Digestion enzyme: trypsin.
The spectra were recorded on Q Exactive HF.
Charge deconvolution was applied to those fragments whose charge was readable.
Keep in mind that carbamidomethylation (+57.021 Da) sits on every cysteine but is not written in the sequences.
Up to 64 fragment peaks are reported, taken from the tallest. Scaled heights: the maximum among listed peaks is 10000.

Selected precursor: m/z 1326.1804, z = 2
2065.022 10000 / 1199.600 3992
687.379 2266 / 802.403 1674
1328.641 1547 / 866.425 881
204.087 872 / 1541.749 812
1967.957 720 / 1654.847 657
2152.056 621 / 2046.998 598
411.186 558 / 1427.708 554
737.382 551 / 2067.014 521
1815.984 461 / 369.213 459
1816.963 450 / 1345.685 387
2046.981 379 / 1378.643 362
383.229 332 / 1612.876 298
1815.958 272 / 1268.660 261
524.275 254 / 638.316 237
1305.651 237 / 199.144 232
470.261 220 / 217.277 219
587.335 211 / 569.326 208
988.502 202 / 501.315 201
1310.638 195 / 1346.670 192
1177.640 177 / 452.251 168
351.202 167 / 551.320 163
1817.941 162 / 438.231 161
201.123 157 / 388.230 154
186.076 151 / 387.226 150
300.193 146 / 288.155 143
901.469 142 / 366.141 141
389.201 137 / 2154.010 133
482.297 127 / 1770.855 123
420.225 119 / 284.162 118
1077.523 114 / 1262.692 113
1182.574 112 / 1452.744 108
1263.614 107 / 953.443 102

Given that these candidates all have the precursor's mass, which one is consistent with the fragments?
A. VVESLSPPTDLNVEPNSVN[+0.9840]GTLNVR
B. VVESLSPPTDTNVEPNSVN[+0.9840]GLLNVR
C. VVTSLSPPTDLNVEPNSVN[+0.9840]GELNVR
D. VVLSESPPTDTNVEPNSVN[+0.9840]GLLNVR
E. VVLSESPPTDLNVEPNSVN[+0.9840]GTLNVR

C; VVTSLSPPTDLNVEPNSVN[+0.9840]GELNVR. Count of matched b and y ions: 3 for A, 3 for B, 19 for C, 3 for D and 3 for E.

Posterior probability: 0.99
Fragment ions:
- b2, 199.144
- internal VT, 201.123
- internal VTS, 288.155
- b3, 300.193
- b4-H2O, 369.213
- b4, 387.226
- y3, 388.230
- internal TSLS, 389.201
- internal PPTD, 411.186
- b5-H2O, 482.297
- y4, 501.315
- b6-H2O, 569.326
- b6, 587.335
- internal PPTDLN, 638.316
- y6, 687.379
- y7, 802.403
- y8, 901.469
- y9, 988.502
- y11-NH3, 1182.574
- y11, 1199.600
- y12-H2O, 1310.638
- y12, 1328.641
- y13, 1427.708
- b14, 1452.744
- y14, 1541.749
- y15, 1654.847
- y18, 1967.957
- y19-H2O, 2046.998
- y19, 2065.022
- y20, 2152.056